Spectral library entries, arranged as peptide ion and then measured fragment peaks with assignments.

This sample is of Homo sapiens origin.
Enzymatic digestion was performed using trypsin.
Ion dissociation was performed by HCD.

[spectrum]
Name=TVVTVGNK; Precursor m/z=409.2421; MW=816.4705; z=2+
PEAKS
101.072 [7.6]
102.056 [14.4]
110.072 [19.5]
112.087 [10.9]
115.087 [6.9]
116.071 [10.6]
129.066 [15.7]
129.103 [30.0] = y(1)-18
130.087 [12.6] = y(1)-17
136.076 [11.4]
146.064 [10.3]
147.113 [23.9] = y(1)
158.093 [16.4]
173.129 [54.7] = a(2)
175.119 [100.0]
178.053 [21.7]
183.113 [10.1] = b(2)-18
187.144 [8.5]
195.076 [9.3]
201.124 [22.3] = b(2)
203.798 [13.0]
209.140 [6.7]
214.956 [6.6]
229.002 [14.0]
229.130 [6.5]
235.108 [9.0]
240.099 [13.3]
241.082 [7.4]
271.027 [8.3]
275.172 [6.4]
278.114 [6.4]
282.982 [12.6]
286.152 [8.0]
288.203 [56.5]
302.205 [10.6]
303.146 [10.9]
308.172 [6.9]
318.178 [10.3] = y(3)
346.209 [17.6]
387.201 [8.0]
392.194 [10.5]
392.986 [7.1]
400.699 [43.1]
401.176 [27.4]
410.881 [6.8]
417.246 [26.6] = y(4)
420.750 [16.4]
426.913 [9.9]
445.278 [8.6]
476.267 [12.0]
500.284 [10.6] = y(5)-18
514.262 [10.9]
518.295 [9.6] = y(5)
532.249 [47.8]
540.788 [7.2]
580.308 [8.3]
603.320 [6.5]
615.311 [8.0]
617.363 [30.0] = y(6)
643.306 [24.7]
661.315 [18.2]
679.377 [6.9]
743.440 [14.1]
758.365 [6.9]
Assignment confidence: 0.99

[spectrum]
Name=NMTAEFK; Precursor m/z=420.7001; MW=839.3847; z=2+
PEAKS
101.071 [2.8]
104.053 [5.5] = immonium M
110.072 [4.8]
120.081 [14.8] = immonium F
129.103 [14.8] = y(1)-18
130.087 [5.3] = y(1)-17
134.045 [3.1]
136.076 [6.1]
143.118 [2.6]
147.113 [9.6] = y(1)
149.024 [7.8]
153.066 [4.9]
160.043 [2.9]
170.093 [15.0]
171.077 [2.2]
171.113 [2.4]
171.138 [3.7]
173.092 [2.8]
175.024 [4.0]
175.119 [13.0]
178.053 [33.7]
187.144 [3.0]
191.066 [3.0]
200.140 [2.6]
201.124 [3.9]
203.618 [12.6]
210.025 [100.0]
212.038 [2.8]
218.096 [6.0] = a(2)
233.165 [3.9]
246.091 [2.4] = b(2)
294.181 [16.5] = y(2)
302.135 [5.0]
302.207 [6.7]
313.086 [4.0]
314.115 [2.2]
350.934 [3.1]
356.193 [2.5]
365.198 [3.0]
366.965 [4.6]
371.239 [4.9]
372.220 [3.1]
373.663 [2.1]
389.252 [2.3]
394.669 [2.9]
403.197 [2.4]
405.213 [3.6] = y(3)-18
412.717 [4.7]
423.225 [3.3] = y(3)
423.966 [2.3]
435.240 [3.0]
438.876 [43.6]
438.933 [15.7]
470.309 [5.8]
490.299 [4.1]
494.262 [10.4] = y(4)
534.307 [3.4]
559.274 [5.5]
579.281 [3.5]
595.310 [18.7] = y(5)
676.351 [2.5]
726.353 [5.7] = y(6)
729.390 [6.5]
736.334 [2.5]
Assignment confidence: 0.99

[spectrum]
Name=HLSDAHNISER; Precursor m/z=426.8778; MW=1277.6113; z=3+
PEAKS
101.072 [5.0]
110.072 [100.0] = immonium H
126.092 [2.8]
129.066 [2.7]
129.103 [15.5]
130.087 [2.5]
136.076 [5.4]
138.066 [2.8]
147.113 [4.6]
175.119 [14.4] = y(1)
178.134 [2.8]
181.109 [2.5] = internal AH-28
186.124 [3.1]
192.078 [1.9]
200.139 [2.3]
203.128 [3.1]
204.571 [6.2]
209.103 [7.8] = internal AH
223.156 [23.0] = a(2)
237.124 [9.4]
251.151 [22.2] = b(2)
302.201 [2.3]
304.161 [3.0] = y(2)
317.160 [8.0]
323.147 [2.1] = internal AHN
331.157 [15.3] = b(6)^2
334.189 [2.0]
378.194 [11.2] = y(6)^2
383.167 [3.5]
383.680 [2.0]
388.178 [17.0] = b(7)^2
391.194 [20.2] = y(3)
396.194 [2.4]
398.228 [2.9]
405.201 [3.2] = y(7)-17^2
408.902 [9.9]
410.901 [2.5]
411.163 [3.9] = internal SDAH
413.713 [14.2] = y(7)^2
421.201 [8.0] = prec-17^3
430.724 [3.7]
453.210 [13.0] = b(4)
471.227 [4.3] = y(8)^2
496.253 [6.7] = a(5)
504.278 [20.6] = y(4)
506.233 [5.3] = b(5)-18
514.263 [3.0]
514.743 [15.3] = y(9)^2
524.248 [23.2] = b(5)
525.206 [3.1]
562.774 [2.1] = y(10)-17^2
564.818 [6.7]
571.283 [9.9] = y(10)^2
590.178 [2.3]
601.295 [5.2] = y(5)-17
618.322 [44.7] = y(5)
629.292 [2.4]
638.287 [2.2]
657.374 [3.5]
658.391 [2.4]
661.305 [3.4] = b(6)
755.387 [3.3] = y(6)
795.451 [2.1]
826.424 [2.1] = y(7)
Assignment confidence: 0.99

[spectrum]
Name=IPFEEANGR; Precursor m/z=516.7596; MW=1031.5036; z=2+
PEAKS
115.022 [6.9]
120.081 [29.1] = immonium F
129.103 [32.4]
147.113 [10.4]
157.098 [10.6]
160.043 [24.2]
175.119 [8.8] = y(1)
176.020 [18.3]
178.053 [27.4]
183.149 [7.2] = a(2)
203.020 [17.1]
204.129 [7.2]
210.026 [10.8]
211.144 [14.1] = b(2)
214.118 [13.6]
217.134 [17.6]
220.926 [7.4]
226.119 [24.8]
227.085 [9.8]
232.141 [7.6] = y(2)
243.145 [15.7]
244.130 [27.0]
245.095 [15.8]
245.129 [9.7]
256.166 [22.9]
261.156 [100.0]
262.119 [30.3]
271.140 [10.9]
273.025 [40.2]
278.052 [10.0]
292.031 [20.2]
325.187 [9.8]
334.010 [10.4]
349.982 [28.0]
360.225 [25.0]
370.209 [34.9]
371.193 [14.7]
378.034 [6.1]
388.219 [8.1]
396.043 [17.9]
417.246 [30.7]
440.657 [10.3]
460.217 [42.3] = y(8)^2
462.166 [7.0]
467.044 [6.6]
470.673 [11.9]
477.156 [6.0]
477.651 [8.6]
481.277 [7.6]
485.056 [9.7]
486.161 [32.8]
497.161 [6.6]
498.304 [20.2]
499.288 [16.1]
507.173 [21.0]
543.289 [10.4]
544.293 [10.8]
546.263 [14.6] = y(5)
656.374 [6.6]
657.376 [12.3]
675.306 [27.1] = y(6)
770.459 [9.8]
822.374 [30.8] = y(7)
919.427 [11.2] = y(8)
Assignment confidence: 0.99